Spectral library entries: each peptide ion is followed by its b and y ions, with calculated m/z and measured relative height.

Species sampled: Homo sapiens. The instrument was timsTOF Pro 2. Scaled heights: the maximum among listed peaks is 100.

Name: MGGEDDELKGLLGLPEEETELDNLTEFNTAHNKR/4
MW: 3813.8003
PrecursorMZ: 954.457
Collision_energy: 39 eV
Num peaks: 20
375.133 23 b4
417.257 26 y3
558.781 38 y9²⁺
605.187 9 b6
625.353 18 y5
658.314 53 b13²⁺
714.856 23 b14²⁺
722.868 67 y12²⁺
726.401 22 y6
836.924 100 y14²⁺
951.969 72 y16²⁺
1032.430 11 b10
1071.991 12 b20²⁺
1081.011 38 y18²⁺
1145.514 56 b11
1145.533 10 y19²⁺
1194.059 46 y20²⁺
1217.602 11 y10
1315.620 37 b13
1428.704 10 b14

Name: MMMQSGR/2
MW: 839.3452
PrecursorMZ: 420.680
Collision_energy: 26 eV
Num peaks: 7
232.140 8 y2
263.088 8 b2
319.172 25 y3
394.129 4 b3
447.231 26 y4
578.271 100 y5
709.312 50 y6

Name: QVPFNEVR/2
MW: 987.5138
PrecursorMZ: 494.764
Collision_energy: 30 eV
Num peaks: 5
274.187 85 y2
403.230 50 y3
517.273 19 y4
664.341 40 y5
761.394 100 y6

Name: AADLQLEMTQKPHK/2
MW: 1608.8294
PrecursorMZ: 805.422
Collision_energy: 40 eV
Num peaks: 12
371.193 100 b4
381.224 59 y3
499.251 49 b5
509.319 26 y4
612.335 23 b6
637.378 37 y5
738.426 60 y6
741.378 71 b7
869.466 23 y7
998.509 62 y8
1111.593 49 y9
1239.651 14 y10

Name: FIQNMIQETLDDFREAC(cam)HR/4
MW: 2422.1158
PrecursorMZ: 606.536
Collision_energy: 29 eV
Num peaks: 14
389.218 42 b3
472.209 33 y3
488.233 97 y7²⁺
503.261 57 b4
545.746 48 y8²⁺
603.259 100 y9²⁺
634.302 31 b5
659.802 36 y10²⁺
710.325 50 y11²⁺
747.386 14 b6
774.847 43 y12²⁺
838.876 54 y13²⁺
960.938 58 y15²⁺
1004.487 13 b8

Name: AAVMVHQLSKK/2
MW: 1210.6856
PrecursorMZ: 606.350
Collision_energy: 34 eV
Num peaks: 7
242.150 42 b3
475.324 55 y4
603.382 47 y5
609.318 100 b6
740.441 38 y6
839.510 20 y7
970.550 45 y8

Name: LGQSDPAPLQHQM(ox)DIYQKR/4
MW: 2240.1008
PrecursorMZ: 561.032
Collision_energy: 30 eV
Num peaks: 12
299.171 32 b3
303.214 100 y2
354.214 40 y5²⁺
431.272 19 y3
501.230 19 b5
594.336 36 y4
598.283 10 b6
669.320 35 b7
707.420 13 y5
786.901 11 y12²⁺
822.447 22 y6
870.946 77 y14²⁺

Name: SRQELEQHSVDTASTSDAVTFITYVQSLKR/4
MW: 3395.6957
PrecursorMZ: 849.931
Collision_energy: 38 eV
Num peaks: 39
372.199 35 b3
447.264 19 y7²⁺
497.788 71 y8²⁺
501.242 9 b4
503.330 77 y4
504.746 26 b8²⁺
548.263 48 b9²⁺
554.330 29 y9²⁺
597.797 47 b10²⁺
627.864 67 y10²⁺
631.389 51 y5
655.310 26 b11²⁺
678.388 26 y11²⁺
705.834 35 b12²⁺
730.457 43 y6
741.353 42 b13²⁺
743.368 59 b6
784.869 53 b14²⁺
835.392 21 b15²⁺
871.427 44 b7
893.520 57 y7
936.422 30 b17²⁺
971.940 47 b18²⁺
994.568 39 y8
1008.486 31 b8
1021.475 34 b19²⁺
1044.552 48 y19²⁺
1071.999 100 b20²⁺
1095.518 43 b9
1102.066 19 y20²⁺
1107.652 50 y9
1145.533 30 b21²⁺
1151.600 52 y21²⁺
1194.586 31 b10
1195.116 17 y22²⁺
1202.075 8 b22²⁺
1254.720 16 y10
1355.768 16 y11
1454.837 27 y12

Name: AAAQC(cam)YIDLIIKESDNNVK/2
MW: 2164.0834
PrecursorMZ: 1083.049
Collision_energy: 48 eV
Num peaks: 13
474.267 27 y4
589.294 14 y5
676.326 12 y6
805.369 29 y7
893.382 66 b8
933.464 32 y8
1006.466 64 b9
1046.548 100 y9
1119.550 35 b10
1387.743 41 y12
1489.772 27 b13
1500.827 62 y13
1663.890 46 y14

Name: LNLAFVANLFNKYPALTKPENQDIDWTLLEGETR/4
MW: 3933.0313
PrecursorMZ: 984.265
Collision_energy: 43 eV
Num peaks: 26
276.167 21 y2
341.218 53 b3
412.255 54 b4
462.231 25 y4
591.273 35 y5
658.392 18 b6
673.385 25 b12²⁺
704.357 77 y6
729.429 19 b7
788.386 38 y13²⁺
817.441 38 y7
918.489 44 y8
956.556 52 b9
958.455 100 y16²⁺
1010.075 9 b18²⁺
1103.625 36 b10
1104.568 47 y9
1129.569 19 y19²⁺
1180.144 36 b21²⁺
1213.614 17 y21²⁺
1219.595 34 y10
1301.687 22 b23²⁺
1332.679 28 y11
1415.742 21 b25²⁺
1508.782 41 b26²⁺
1508.826 31 b13

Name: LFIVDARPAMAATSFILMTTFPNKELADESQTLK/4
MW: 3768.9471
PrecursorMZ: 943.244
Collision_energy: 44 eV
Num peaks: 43
261.160 100 b2
374.244 78 b3
473.312 69 b4
489.303 13 y4
492.287 14 b9²⁺
557.807 81 b10²⁺
576.335 28 y5
588.339 29 b5
593.326 12 b11²⁺
628.845 56 b12²⁺
679.368 59 b13²⁺
705.378 27 y6
736.883 24 y13²⁺
796.419 78 b15²⁺
810.417 40 y14²⁺
815.477 50 b7
820.405 27 y7
852.961 48 b16²⁺
860.941 12 y15²⁺
891.442 97 y8
909.503 14 b17²⁺
911.465 70 y16²⁺
976.985 38 y17²⁺
983.567 77 b9
1004.526 13 y9
1033.527 79 y18²⁺
1090.069 63 y19²⁺
1114.608 27 b10
1133.568 36 y10
1163.604 33 y20²⁺
1185.645 13 b11
1207.120 81 y21²⁺
1256.682 58 b12
1257.643 62 y22²⁺
1293.162 48 y23²⁺
1357.730 95 b13
1375.706 13 y12
1444.762 14 b14
1472.759 76 y13
1478.246 53 y27²⁺
1591.830 28 b15
1597.817 23 b29²⁺
1619.828 13 y14

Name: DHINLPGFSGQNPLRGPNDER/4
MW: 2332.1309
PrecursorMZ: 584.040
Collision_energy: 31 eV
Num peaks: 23
253.093 47 b2
304.162 100 y2
366.177 65 b3
422.207 39 y7²⁺
480.220 94 b4
491.243 14 b9²⁺
527.275 81 y9²⁺
533.231 26 y4
584.297 34 y10²⁺
593.304 94 b5
630.284 41 y5
640.805 27 b12²⁺
648.326 25 y11²⁺
676.837 58 y12²⁺
687.306 26 y6
689.331 17 b13²⁺
690.357 28 b6
720.353 40 y13²⁺
747.378 35 b7
822.398 21 y15²⁺
870.924 8 y16²⁺
894.447 37 b8
927.466 39 y17²⁺

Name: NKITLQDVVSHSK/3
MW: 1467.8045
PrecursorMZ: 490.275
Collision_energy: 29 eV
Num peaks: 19
229.622 23 y4²⁺
234.145 13 y2
243.145 31 b2
356.229 32 b3
371.204 21 y3
386.203 3 y7²⁺
407.227 8 b7²⁺
457.277 31 b4
458.236 39 y4
557.299 100 y10²⁺
557.304 96 y5
570.361 43 b5
656.373 19 y6
698.420 9 b6
771.400 43 y7
813.446 25 b7
899.458 23 y8
1012.542 16 y9
1113.590 15 y10

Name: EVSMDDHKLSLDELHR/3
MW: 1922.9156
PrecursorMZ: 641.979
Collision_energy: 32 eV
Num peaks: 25
312.178 69 y2
335.169 38 y5²⁺
425.262 31 y3
435.227 47 y7²⁺
447.191 51 b4
554.305 54 y4
555.817 52 y9²⁺
571.761 35 b10²⁺
624.346 100 y10²⁺
628.303 66 b11²⁺
669.331 44 y5
681.860 49 y11²⁺
739.373 59 y12²⁺
750.338 47 b13²⁺
782.416 47 y6
804.894 77 y13²⁺
848.410 22 y14²⁺
869.448 74 y7
875.409 22 b15²⁺
897.944 30 y15²⁺
982.532 36 y8
1055.483 26 b9
1110.627 37 y9
1142.515 26 b10
1612.752 20 b14